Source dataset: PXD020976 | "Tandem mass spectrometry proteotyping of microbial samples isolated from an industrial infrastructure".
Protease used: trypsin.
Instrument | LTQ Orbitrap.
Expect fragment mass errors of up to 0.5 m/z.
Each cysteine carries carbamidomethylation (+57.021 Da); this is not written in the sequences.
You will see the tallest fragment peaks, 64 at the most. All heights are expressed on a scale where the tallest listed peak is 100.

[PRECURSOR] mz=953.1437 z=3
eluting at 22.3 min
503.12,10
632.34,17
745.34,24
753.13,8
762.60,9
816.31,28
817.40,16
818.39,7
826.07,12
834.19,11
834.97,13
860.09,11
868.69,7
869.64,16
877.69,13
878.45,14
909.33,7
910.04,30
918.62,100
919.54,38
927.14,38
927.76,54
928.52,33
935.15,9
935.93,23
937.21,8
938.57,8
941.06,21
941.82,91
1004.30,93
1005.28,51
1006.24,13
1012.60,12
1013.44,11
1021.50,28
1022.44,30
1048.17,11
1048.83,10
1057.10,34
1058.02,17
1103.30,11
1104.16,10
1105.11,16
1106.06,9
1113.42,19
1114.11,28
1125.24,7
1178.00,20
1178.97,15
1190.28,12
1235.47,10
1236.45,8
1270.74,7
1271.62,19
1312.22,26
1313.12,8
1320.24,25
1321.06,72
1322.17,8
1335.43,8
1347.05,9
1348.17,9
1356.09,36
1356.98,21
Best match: QVADQGIHYIVQGNGSSVGMALEDAVAK 99%
Elemental formula: C122H197N35O42S
Theoretical neutral mass: 2856.4076 Da
Precursor mass error: +0.6 ppm
Share of listed intensity explained: 48%
Bond coverage: 12 of 27
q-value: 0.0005
Observed mass: 2856.409 Da
Stretches of unproven order: Q1-I10, V11-N14, G15-S16, G19-M20, A25-V26
Assignments:
918.62,b(18)-H2O 2+
1004.30,y(10)
1321.06,b(26) 2+
927.76,b(18) 2+
1005.28,y(10) isotope
1356.09,b(27) 2+
1057.10,b(21) 2+
1021.50,b(20) 2+
816.31,y(8)
745.34,y(7)
1178.00,b(23) 2+
1113.42,b(22) 2+
632.34,y(6)
877.69,b(17) 2+ or y(26) 3+
1012.60,b(20)-H2O 2+ or b(9)
834.19,b(16) 2+
1103.30,y(11)
503.12,y(5)
1235.47,b(24) 2+
762.60,b(14) 2+
753.13,y(16) 2+ or b(14)-H2O 2+
1125.24,b(10)
868.69,b(17)-H2O 2+